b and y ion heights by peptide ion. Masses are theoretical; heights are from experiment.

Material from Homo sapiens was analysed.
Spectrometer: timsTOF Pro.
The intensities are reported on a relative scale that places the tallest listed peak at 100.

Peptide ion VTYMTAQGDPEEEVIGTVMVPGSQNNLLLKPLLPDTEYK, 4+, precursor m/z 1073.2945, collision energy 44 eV
310.176 63 y(2)
364.187 46 b(3)
495.227 99 b(4)
540.266 95 y(4)
596.275 65 b(5)
667.312 49 b(6)
752.346 49 y(6)
795.371 33 b(7)
852.392 48 b(8)
865.430 51 y(7)
886.004 19 y(15)²⁺
950.033 52 y(16)²⁺
967.419 97 b(9)
1022.060 62 y(18)²⁺
1070.586 100 y(19)²⁺
1075.567 31 y(9)
1120.120 70 y(20)²⁺
1185.641 59 y(21)²⁺
1193.514 7 b(11)
1203.662 39 y(10)
1235.175 45 y(22)²⁺
1285.699 72 y(23)²⁺
1451.599 40 b(13)

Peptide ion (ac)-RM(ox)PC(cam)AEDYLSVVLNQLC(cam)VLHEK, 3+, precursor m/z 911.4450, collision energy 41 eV
276.155 18 y(2)
413.214 24 y(3)
513.774 18 y(8)²⁺
526.298 76 y(4)
570.795 23 y(9)²⁺
625.367 33 y(5)
627.337 85 y(10)²⁺
676.871 40 y(11)²⁺
726.406 20 y(12)²⁺
740.334 10 b(12)²⁺
769.922 21 y(13)²⁺
785.397 77 y(6)
826.464 17 y(14)²⁺
898.482 85 y(7)
907.995 21 y(15)²⁺
918.344 21 b(7)
1026.540 59 y(8)
1030.030 11 y(17)²⁺
1140.583 100 y(9)
1145.564 17 y(19)²⁺
1194.090 36 y(20)²⁺
1253.667 27 y(10)
1267.608 15 y(21)²⁺
1352.735 22 y(11)
1451.804 18 y(12)
1538.836 28 y(13)

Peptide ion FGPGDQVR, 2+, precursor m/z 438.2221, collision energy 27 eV
402.246 100 y(3)
517.273 51 y(4)
574.294 68 y(5)
671.347 81 y(6)
728.369 44 y(7)

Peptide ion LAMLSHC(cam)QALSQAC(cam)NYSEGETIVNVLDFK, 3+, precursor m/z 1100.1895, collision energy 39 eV
409.208 34 y(3)
522.292 68 y(4)
606.797 76 b(11)²⁺
621.361 70 y(5)
670.826 91 b(12)²⁺
735.404 48 y(6)
786.360 67 b(14)²⁺
834.472 28 y(7)
843.381 51 b(15)²⁺
924.913 65 b(16)²⁺
941.433 100 b(8)
947.556 32 y(8)
968.429 58 b(17)²⁺
1012.470 61 b(9)
1032.950 55 b(18)²⁺
1048.604 51 y(9)
1061.461 47 b(19)²⁺
1125.554 51 b(10)
1177.646 39 y(10)
1234.668 36 y(11)
1282.583 68 b(23)²⁺
1323.612 29 y(23)²⁺
1363.710 31 y(12)
1389.138 37 b(25)²⁺
1450.742 55 y(13)
1557.720 57 y(27)²⁺
1613.806 17 y(14)

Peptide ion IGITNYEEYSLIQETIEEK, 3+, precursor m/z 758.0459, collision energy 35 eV
405.198 28 y(3)
438.719 44 y(7)²⁺
518.282 24 y(4)
619.330 43 y(5)
662.351 42 b(6)
748.372 50 y(6)
791.393 60 b(7)
876.431 100 y(7)
920.436 41 b(8)
989.515 49 y(8)
1051.512 28 y(17)²⁺
1083.499 14 b(9)
1102.599 12 y(9)
1189.631 24 y(10)
1283.615 61 b(11)
1352.694 4 y(11)

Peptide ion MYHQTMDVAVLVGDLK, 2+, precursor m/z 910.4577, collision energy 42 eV
432.170 59 b(3)
432.245 100 y(4)
531.314 47 y(5)
560.229 61 b(4)
644.398 40 y(6)
661.276 57 b(5)
743.466 88 y(7)
792.317 41 b(6)
907.344 51 b(7)
913.572 49 y(9)
1006.412 48 b(8)
1028.599 42 y(10)
1077.449 57 b(9)
1388.670 46 b(12)
1525.804 27 y(14)

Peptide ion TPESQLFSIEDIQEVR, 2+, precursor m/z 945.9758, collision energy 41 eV
403.230 100 y(3)
415.182 42 b(4)
531.289 84 y(4)
543.241 91 b(5)
644.373 60 y(5)
656.325 78 b(6)
759.400 42 y(6)
803.393 40 b(7)
888.442 67 y(7)
1001.526 9 y(8)
1003.509 20 b(9)
1088.558 46 y(9)
1235.627 22 y(10)
1348.711 50 y(11)
1476.769 38 y(12)

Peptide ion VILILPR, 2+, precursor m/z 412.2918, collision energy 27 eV
272.172 36 y(2)
385.256 23 y(3)
498.340 58 y(4)
611.424 100 y(5)
724.508 28 y(6)

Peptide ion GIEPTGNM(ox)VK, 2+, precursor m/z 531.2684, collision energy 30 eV
246.181 37 y(2)
300.155 29 b(3)
393.217 33 y(3)
507.260 36 y(4)
564.281 24 y(5)
665.329 100 y(6)
762.381 71 y(7)
816.356 22 b(8)
891.424 29 y(8)

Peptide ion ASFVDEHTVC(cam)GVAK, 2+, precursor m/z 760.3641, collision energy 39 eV
306.145 63 b(3)
520.240 95 b(5)
534.270 100 y(5)
633.339 84 y(6)
649.283 76 b(6)
734.387 50 y(7)
786.342 23 b(7)
871.445 73 y(8)
887.389 60 b(8)
1000.488 39 y(9)
1115.515 8 y(10)
1203.510 58 b(11)
1214.583 24 y(11)
1302.578 70 b(12)
1373.615 83 b(13)

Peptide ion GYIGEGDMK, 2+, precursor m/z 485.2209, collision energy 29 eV
278.153 44 y(2)
450.202 33 y(4)
520.240 56 b(5)
577.262 29 b(6)
579.244 22 y(5)
636.266 100 y(6)
692.289 69 b(7)
749.350 74 y(7)